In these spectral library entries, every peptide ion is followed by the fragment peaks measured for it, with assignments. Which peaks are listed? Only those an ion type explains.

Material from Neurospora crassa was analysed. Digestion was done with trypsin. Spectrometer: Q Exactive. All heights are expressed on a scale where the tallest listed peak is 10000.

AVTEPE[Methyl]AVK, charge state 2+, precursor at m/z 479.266
> 102.056,1024 (immonium E)
> 129.103,5176 (y1-H2O)
> 130.087,1736 (y1-NH3)
> 143.118,10000 (a2)
> 147.113,2340 (y1)
> 171.113,2830 (b2)
> 246.182,792 (y2)
> 254.151,500 (b3-H2O)
> 312.156,5156 (int(PE[Methyl]A))
> 317.219,1552 (y3)
> 411.226,1864 (int(PE[Methyl]AV))
> 460.276,334 (y4)
> 557.331,6309 (y5)
> 623.301,327 (b6-H2O)
> 641.312,372 (b6)
> 668.365,527 (y6-H2O)
> 686.367,334 (y6)
> 787.422,2307 (y7)
Confidence in the match: 90%

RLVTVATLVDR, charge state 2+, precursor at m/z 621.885
> 112.088,1214 (immonium R-NH3)
> 157.109,1480 (y1-H2O)
> 158.093,1316 (y1-NH3)
> 175.120,10000 (y1)
> 253.167,777 (b2-NH3)
> 273.120,874 (y2-NH3)
> 612.879,557 (p-H2O++)
> 613.369,3555 (p-NH3++)
> 640.417,742 (b6)
> 674.384,1232 (y6)
> 741.467,1227 (b7)
> 854.548,1169 (b8)
> 874.500,1016 (y8)
> 973.572,1403 (y9)
> 1068.639,2440 (b10)
> 1086.655,1491 (y10)
Confidence in the match: 99%

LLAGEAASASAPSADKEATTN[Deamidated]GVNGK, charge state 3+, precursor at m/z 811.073
> 129.066,749 (int(AG))
> 129.103,1912 (y1-H2O)
> 157.134,569 (int(LA-CO))
> 159.077,699 (int(AS))
> 185.128,695 (int(LA))
> 187.072,1437 (int(GE))
> 199.181,10000 (a2)
> 201.088,627 (int(EA))
> 204.135,1277 (y2)
> 227.176,8281 (b2)
> 242.151,537 (int(LAG))
> 256.128,450 (int(SAP))
> 258.109,3806 (int(AGE))
> 298.213,1203 (b3)
> 301.151,1511 (y3-NH3)
> 318.178,3091 (y3)
> 329.146,1670 (int(AGEA))
> 371.156,1221 (int(PSAD))
> 371.196,1107 (int(LAGE))
> 417.246,457 (y4)
> 474.271,3000 (y5)
> 499.252,604 (int(PSADK))
> 589.295,1545 (y6)
> 690.339,576 (y7)
> 736.354,550 (y15-H2O++)
> 745.363,2588 (y15++)
> 859.910,476 (y18++)
> 862.422,1409 (y9)
> 991.472,1205 (y10)
> 1489.697,1873 (y15)
> 1647.768,435 (y17)
Confidence in the match: 99%

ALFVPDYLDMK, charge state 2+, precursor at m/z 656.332
> 104.054,207 (immonium M)
> 120.081,10000 (immonium F)
> 129.103,1677 (y1-H2O)
> 130.087,450 (y1-NH3)
> 136.076,740 (immonium Y)
> 147.113,879 (y1)
> 157.134,4038 (a2)
> 185.093,267 (int(PD-CO))
> 185.129,3501 (b2)
> 213.088,1181 (int(PD))
> 219.150,1317 (int(FV-CO))
> 247.145,249 (int(FV))
> 278.154,1192 (y2)
> 332.198,1753 (b3)
> 376.151,1571 (y3-NH3)
> 392.183,444 (int(DYL))
> 393.181,895 (y3)
> 441.208,214 (y7++)
> 489.236,321 (y4-NH3)
> 506.266,424 (y4)
> 604.263,1675 (int(PDYLD))
> 669.327,947 (y5)
> 784.357,375 (y6)
> 881.410,2117 (y7)
> 980.472,263 (y8)
Confidence in the match: 99%